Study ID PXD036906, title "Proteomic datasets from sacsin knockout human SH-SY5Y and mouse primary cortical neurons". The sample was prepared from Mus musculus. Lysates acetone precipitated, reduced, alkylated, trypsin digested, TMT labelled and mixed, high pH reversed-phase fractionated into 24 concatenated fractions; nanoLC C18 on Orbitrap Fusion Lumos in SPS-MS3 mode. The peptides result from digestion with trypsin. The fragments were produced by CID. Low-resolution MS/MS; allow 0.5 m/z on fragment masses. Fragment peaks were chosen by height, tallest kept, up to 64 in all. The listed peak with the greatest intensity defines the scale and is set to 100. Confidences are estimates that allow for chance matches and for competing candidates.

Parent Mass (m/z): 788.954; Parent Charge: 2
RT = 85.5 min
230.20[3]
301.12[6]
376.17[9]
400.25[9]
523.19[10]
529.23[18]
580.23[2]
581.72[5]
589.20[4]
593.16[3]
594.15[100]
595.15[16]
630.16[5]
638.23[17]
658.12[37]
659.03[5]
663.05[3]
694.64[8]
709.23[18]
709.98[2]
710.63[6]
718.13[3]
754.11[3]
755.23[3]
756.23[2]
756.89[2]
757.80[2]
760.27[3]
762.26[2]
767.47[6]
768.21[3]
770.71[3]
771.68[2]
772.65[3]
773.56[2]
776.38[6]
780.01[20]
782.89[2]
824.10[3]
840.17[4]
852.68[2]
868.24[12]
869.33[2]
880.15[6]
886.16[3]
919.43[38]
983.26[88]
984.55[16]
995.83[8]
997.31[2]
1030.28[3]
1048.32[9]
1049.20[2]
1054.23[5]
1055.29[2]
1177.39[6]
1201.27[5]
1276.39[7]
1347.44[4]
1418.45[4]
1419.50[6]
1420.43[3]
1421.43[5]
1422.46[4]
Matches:
  [TMT6plex]-AVEEPLN[Deamidated]AFK[TMT6plex] (confidence 0.99)
Modifications: a TMT 6/10/11-plex tag on the N-terminus, deamidation on N7 and a TMT 6/10/11-plex tag on K10; Calculated mass: 1575.8914 Da; Explained intensity: 72%; Bond coverage: 8 of 9; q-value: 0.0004; Precursor neutral mass: 1575.893 Da
Peak identities: 301.12 b1 | 376.17 y1 | 400.25 b2 | 523.19 y2 | 529.23 b3 | 589.20 y8^2+ | 594.15 y3 | 595.15 y3 M+1 | 630.16 a4 | 658.12 b4 | 659.03 b4 M+1 | 709.23 y4 | 780.01 parent-18^2+ | 868.24 b6 | 869.33 b6 M+1 | 919.43 y6 | 983.26 b7 | 1030.28 y7-18 | 1048.32 y7 | 1049.20 y7 M+1 | 1054.23 b8 | 1055.29 b8 M+1 | 1177.39 y8 | 1201.27 b9 | 1276.39 y9